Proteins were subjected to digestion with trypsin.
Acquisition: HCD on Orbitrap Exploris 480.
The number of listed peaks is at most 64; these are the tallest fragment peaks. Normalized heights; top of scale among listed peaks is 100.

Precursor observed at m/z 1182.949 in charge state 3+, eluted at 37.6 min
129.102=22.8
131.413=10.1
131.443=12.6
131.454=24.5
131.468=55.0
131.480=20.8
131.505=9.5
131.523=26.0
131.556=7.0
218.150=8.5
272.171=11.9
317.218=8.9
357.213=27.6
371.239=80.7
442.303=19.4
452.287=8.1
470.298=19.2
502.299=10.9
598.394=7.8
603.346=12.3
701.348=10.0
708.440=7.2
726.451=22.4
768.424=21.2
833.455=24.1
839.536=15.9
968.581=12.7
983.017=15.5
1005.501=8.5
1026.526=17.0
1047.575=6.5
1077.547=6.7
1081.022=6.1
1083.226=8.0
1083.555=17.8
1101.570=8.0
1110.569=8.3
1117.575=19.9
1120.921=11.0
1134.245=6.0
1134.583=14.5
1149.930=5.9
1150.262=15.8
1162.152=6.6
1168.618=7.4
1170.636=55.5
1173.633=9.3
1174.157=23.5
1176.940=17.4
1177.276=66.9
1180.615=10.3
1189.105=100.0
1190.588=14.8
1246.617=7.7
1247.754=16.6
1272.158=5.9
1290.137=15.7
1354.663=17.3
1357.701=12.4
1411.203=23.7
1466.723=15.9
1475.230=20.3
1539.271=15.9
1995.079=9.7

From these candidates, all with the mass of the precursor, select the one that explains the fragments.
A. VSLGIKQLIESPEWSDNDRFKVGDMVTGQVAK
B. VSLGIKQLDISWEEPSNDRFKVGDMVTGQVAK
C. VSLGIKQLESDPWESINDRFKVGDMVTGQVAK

Select C (VSLGIKQLESDPWESINDRFKVGDMVTGQVAK). Series b and y, matched ions: 17 for A, 17 for B and 23 for C.

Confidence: near certain, 99%
Peaks accounted for: 1189.105 is y21^2; 1177.276 is p-17^3; 1170.636 is b11; 357.213 is b4; 833.455 is y8; 1411.203 is y25^2; 129.102 is y1-18; 726.451 is b7; 768.424 is y14^2; 1475.230 is y26^2; 442.303 is a5; 470.298 is b5; 1083.555 is y29^3 M+1; 1176.940 is p-18^3; 1354.663 is y24^2; 1539.271 is y27^2; 839.536 is b8; 1466.723 is y26-17^2; 1150.262 is y31^3 M+1; 1290.137 is y23^2; 983.017 is y18^2; 968.581 is b9; 1357.701 is b24^2; 603.346 is y6; 1120.921 is y30^3; 502.299 is y5; 317.218 is y3; 218.150 is y2; 1005.501 is y10; 452.287 is b5-18; 1083.226 is y29^3; 598.394 is b6; 1246.617 is y22^2; 708.440 is b7-18; 1149.930 is y31^3